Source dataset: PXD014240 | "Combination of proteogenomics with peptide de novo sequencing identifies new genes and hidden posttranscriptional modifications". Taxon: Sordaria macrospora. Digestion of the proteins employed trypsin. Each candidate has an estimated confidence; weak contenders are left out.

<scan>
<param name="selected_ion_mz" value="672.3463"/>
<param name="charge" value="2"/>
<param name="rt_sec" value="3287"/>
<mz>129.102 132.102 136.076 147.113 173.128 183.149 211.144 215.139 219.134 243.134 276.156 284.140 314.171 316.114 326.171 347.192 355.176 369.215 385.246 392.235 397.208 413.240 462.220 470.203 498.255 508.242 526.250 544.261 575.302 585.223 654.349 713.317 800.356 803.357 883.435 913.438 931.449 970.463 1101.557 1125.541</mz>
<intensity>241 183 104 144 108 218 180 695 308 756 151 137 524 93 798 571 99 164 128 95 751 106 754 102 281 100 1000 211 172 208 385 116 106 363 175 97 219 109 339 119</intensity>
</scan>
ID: LEAVKPWADDSI [high, 99%]
Mods: none
Chemical formula: C61H94N14O20
Monoisotopic mass: 1342.6769 Da
Mass error: +0.9 ppm
Protein: GST N-terminal domain-containing protein (SMACR_00542, A0A8S9A122)
Observed mass: 1342.678 Da
Specificity: one end was not made by the enzyme
Stretches of unproven order: L1-E2, P6-D10
Peak assignments:
| m/z | ion |
|---|---|
| 132.102 | y1 |
| 215.139 | a2 |
| 219.134 | y2 |
| 243.134 | b2 |
| 314.171 | b3 |
| 355.176 | PWA internal |
| 385.246 | a4 |
| 413.240 | b4 |
| 470.203 | PWAD internal |
| 803.357 | y7 |
| 913.438 | y8-H2O |
| 931.449 | y8 |
| 1101.557 | y10 |